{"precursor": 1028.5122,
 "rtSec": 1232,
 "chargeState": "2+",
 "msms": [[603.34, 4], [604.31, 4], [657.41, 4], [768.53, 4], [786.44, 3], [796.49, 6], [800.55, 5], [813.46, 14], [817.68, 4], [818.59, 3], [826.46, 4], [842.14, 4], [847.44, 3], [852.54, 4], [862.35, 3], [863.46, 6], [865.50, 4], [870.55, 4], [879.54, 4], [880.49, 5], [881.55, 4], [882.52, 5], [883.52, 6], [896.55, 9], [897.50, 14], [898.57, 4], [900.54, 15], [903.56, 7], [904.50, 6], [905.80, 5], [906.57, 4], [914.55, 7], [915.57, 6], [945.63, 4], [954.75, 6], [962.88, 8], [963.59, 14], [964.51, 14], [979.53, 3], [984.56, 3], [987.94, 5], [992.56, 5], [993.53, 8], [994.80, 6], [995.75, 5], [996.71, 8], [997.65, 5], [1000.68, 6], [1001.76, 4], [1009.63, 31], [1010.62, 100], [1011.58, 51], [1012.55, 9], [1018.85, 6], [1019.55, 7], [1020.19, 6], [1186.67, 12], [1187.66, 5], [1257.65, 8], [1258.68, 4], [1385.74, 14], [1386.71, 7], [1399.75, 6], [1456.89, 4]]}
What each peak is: 657.41 -> y7, 786.44 -> y8, 914.55 -> y9, 1186.67 -> y12, 1257.65 -> y13, 1385.74 -> y15, 870.55 -> b9, 1399.75 -> b14, 1456.89 -> b15, 896.55 -> y9-H2O, 897.50 -> y9-NH3, 852.54 -> b9-H2O, 898.57 -> y9-NH3 isotope, 1187.66 -> y12 isotope, 1258.68 -> y13 isotope, 1386.71 -> y15 isotope
Putative peptide: LTQQSIGAAGSQKEGPEGANL
Certainty: 99%
Modified residues: none; Mass error: -6.5 ppm; Cleavages seen: 7 of 20; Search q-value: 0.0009; Protein: CUGBP Elav-like family member 1 (CELF1, Q92879); Residues: 383-403; Taxon: Homo sapiens; Neutral mass: 2055.010 Da; Order not fixed by the main ion series: L1-I6, G7-A8, G10-Q12, P16-L21

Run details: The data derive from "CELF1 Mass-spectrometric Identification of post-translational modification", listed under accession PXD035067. The sample material stems from Homo sapiens. Proteins were proteolysed with chymotrypsin. The instrument was Orbitrap Fusion Lumos, and the fragmentation method was CID. Expect fragment mass errors of up to 0.5 m/z.